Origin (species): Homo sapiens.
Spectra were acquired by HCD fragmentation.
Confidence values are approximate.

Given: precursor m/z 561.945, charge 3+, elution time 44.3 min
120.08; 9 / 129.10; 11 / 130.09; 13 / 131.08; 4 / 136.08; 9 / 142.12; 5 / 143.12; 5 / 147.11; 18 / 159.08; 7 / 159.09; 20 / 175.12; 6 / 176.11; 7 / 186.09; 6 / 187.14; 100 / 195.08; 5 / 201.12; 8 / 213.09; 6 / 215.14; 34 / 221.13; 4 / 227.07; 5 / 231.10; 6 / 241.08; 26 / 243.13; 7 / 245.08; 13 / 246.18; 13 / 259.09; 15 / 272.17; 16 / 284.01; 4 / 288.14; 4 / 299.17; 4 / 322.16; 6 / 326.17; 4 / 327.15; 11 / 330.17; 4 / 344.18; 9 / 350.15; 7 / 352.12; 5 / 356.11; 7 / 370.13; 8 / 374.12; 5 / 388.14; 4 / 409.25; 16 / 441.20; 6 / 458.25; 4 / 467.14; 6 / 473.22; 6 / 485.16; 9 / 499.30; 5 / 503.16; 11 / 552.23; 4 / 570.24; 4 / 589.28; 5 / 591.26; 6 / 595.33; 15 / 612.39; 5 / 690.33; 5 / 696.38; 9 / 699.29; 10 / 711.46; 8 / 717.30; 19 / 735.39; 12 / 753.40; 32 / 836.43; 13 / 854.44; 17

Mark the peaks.
147.11 -> y1 +K | 246.18 -> y2 +V | 409.25 -> y3 +Y | 595.33 -> y4 +W | 696.38 -> y5 +T | 753.40 -> y6 +G | 854.44 -> y7 +T | 215.14 -> b2 +TL | 344.18 -> b3 +E | 473.22 -> b4 +E | 717.30 -> b6 +ED | 129.10 -> y1-H2O | 130.09 -> y1-NH3 | 735.39 -> y6-H2O | 836.43 -> y7-H2O | 326.17 -> b3-H2O | 699.29 -> b6-H2O | 187.14 -> a2 | 131.08 -> internal TG-CO | 159.08 -> internal TG | 227.07 -> internal ED-H2O | 231.10 -> internal EE-CO | 241.08 -> internal EE-H2O | 243.13 -> internal LE | 245.08 -> internal ED | 259.09 -> internal EE | 288.14 -> internal TW | 322.16 -> internal WY-CO | 330.17 -> internal DIT | 350.15 -> internal WY | 356.11 -> internal EED-H2O | 370.13 -> internal EEE-H2O | 374.12 -> internal EED | 388.14 -> internal EEE | 503.16 -> internal EEED | 136.08 -> Y immonium | 159.09 -> W immonium

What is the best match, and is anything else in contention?
TLEEEDITGTWYVK
How sure: confident, 99%

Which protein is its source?
Odorant-binding protein 2a (OBP2A, Q9NY56), residues 19 to 32 (other genes whose proteins hold it: 1).

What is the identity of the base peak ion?
m/z 187.14 is due to a2, that is, the first 2 residues (TL), charge 1+, minus CO.

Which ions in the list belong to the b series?
b2, b3, b4 and b6.